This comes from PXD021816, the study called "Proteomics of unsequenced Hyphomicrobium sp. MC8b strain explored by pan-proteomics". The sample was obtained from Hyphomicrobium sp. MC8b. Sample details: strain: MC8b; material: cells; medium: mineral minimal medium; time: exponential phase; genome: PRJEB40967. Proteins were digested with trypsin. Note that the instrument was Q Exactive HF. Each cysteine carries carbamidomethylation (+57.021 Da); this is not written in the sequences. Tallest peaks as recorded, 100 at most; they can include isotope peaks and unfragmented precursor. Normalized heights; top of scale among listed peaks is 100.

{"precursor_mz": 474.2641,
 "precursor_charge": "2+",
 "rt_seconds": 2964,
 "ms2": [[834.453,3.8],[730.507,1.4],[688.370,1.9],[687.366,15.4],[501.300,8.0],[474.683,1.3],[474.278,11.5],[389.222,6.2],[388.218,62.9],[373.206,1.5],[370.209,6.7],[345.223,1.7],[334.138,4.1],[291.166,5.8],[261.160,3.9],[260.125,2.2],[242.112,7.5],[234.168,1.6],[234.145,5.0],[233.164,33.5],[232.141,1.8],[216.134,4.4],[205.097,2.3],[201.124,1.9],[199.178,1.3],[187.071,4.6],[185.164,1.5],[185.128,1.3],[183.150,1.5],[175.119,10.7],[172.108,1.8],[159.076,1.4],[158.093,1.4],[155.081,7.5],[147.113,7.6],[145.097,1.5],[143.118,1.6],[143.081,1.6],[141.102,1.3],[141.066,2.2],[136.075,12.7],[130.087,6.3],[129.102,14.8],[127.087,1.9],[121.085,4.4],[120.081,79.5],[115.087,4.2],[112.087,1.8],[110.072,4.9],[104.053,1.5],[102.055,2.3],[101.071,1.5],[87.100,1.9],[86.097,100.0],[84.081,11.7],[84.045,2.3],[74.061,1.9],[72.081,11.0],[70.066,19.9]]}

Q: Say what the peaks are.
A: 86.097 = imm(L/I), 120.081 = imm(F), 388.218 = y_4, 233.164 = a_2, 70.066 = imm(P), 687.366 = y_7, 129.102 = y_1-H2O, 84.081 = imm(K-NH3), 501.300 = y_5, 147.113 = y_1, 242.112 = PGS internal, 155.081 = PG internal, 370.209 = y_4-H2O, 130.087 = y_1-NH3, 389.222 = y_4 isotope, 291.166 = y_3, 234.145 = y_2, 187.071 = GE internal, 216.134 = y_2-H2O, 121.085 = imm(F) isotope, 334.138 = FGE internal, 261.160 = b_2, 84.045 = imm(E-H2O), 102.055 = imm(E), 205.097 = FG internal, 127.087 = PG-CO internal, 688.370 = y_7 isotope, 87.100 = imm(L/I) isotope, 234.168 = a_2 isotope, 159.076 = GE-CO internal

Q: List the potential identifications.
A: LFGELPGSK (firm, 99%)

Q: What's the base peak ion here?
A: The signal at m/z 86.097 corresponds to imm(L/I), namely the immonium ion of leucine or isoleucine.

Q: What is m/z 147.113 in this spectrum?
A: The ion observed at m/z 147.113 is y_1. It represents the last residue (K), charge 1+.